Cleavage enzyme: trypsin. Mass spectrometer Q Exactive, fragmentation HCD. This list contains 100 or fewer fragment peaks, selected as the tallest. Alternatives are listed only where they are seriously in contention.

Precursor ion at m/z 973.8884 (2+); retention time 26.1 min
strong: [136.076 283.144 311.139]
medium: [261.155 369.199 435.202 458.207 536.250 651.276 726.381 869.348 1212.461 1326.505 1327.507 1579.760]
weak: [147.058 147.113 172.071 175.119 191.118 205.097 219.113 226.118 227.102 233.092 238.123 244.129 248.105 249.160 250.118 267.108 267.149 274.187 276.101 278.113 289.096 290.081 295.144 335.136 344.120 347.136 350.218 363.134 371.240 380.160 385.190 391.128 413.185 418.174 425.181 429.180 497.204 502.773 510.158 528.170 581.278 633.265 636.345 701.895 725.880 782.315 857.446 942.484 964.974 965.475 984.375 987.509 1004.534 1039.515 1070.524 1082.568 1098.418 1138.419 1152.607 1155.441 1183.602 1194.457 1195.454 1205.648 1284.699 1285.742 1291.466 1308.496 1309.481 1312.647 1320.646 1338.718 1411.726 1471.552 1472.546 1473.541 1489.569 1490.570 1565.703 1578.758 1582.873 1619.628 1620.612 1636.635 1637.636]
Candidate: YFFYNGGNDSMDTC[Propionamide]NK (confidence 90%)
Mods: propionamide on C14 | Formula: C84H115N21O29S2 | Theoretical neutral mass: 1945.7611 Da | Precursor error: +0.6 ppm | Share of listed intensity explained: 72% | Cleavages seen: 14 of 15 | Stretches of unproven order: Y1-F2
Assignments:
- 136.076: immonium Y
- 147.113: y1
- 172.071: internal NG
- 244.129: y2-NH3
- 248.105: internal TC[Propionamide]-CO
- 250.118: internal YN-CO
- 261.155: y2
- 267.149: internal FF-CO
- 276.101: internal TC[Propionamide]
- 278.113: internal YN
- 283.144: a2
- 289.096: internal C[Propionamide]N
- 295.144: internal FF
- 311.139: b2
- 335.136: internal YNG
- 344.120: internal GGND
- 391.128: internal DTC[Propionamide]
- 418.174: y3-NH3
- 425.181: internal FYN
- 435.202: y3
- 458.207: b3
- 536.250: y4
- 633.265: y5-H2O
- 651.276: y5
- 782.315: y6
- 869.348: y7
- 984.375: y8
- 1098.418: y9
- 1138.419: y10-NH3
- 1155.441: y10
- 1194.457: y11-H2O
- 1195.454: y11-H2O iso1
- 1212.461: y11
- 1308.496: y12-H2O
- 1309.481: y12-NH3
- 1326.505: y12
- 1327.507: y12 iso1
- 1471.552: y13-H2O
- 1472.546: y13-NH3
- 1473.541: y13-NH3 iso1
- 1489.569: y13
- 1490.570: y13 iso1
- 1636.635: y14
- 1637.636: y14 iso1